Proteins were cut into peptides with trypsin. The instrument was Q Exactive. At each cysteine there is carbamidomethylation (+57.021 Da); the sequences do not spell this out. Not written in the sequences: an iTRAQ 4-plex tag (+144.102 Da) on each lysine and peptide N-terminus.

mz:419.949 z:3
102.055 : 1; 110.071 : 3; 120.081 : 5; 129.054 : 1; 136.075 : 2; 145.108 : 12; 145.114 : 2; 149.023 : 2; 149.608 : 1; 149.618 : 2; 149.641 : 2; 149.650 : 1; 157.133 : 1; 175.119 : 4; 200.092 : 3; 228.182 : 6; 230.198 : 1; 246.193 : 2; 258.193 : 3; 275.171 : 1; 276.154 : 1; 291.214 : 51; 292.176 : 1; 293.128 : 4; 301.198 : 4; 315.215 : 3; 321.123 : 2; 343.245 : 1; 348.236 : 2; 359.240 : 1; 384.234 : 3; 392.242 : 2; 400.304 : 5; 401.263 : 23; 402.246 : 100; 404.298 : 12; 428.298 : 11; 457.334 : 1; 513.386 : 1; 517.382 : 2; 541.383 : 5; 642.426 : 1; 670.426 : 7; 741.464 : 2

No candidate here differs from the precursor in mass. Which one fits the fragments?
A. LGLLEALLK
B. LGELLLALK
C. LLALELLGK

Final answer: A, LGLLEALLK.

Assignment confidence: very high, 99%
Assignments: 102.055 = immonium E | 145.108 = whole tag | 230.198 = a1 | 258.193 = b1 | 291.214 = y1 | 315.215 = b2 | 400.304 = a3 | 404.298 = y2 | 428.298 = b3 | 513.386 = a4 | 517.382 = y3 | 541.383 = b4 | 642.426 = a5 | 670.426 = b5 | 741.464 = b6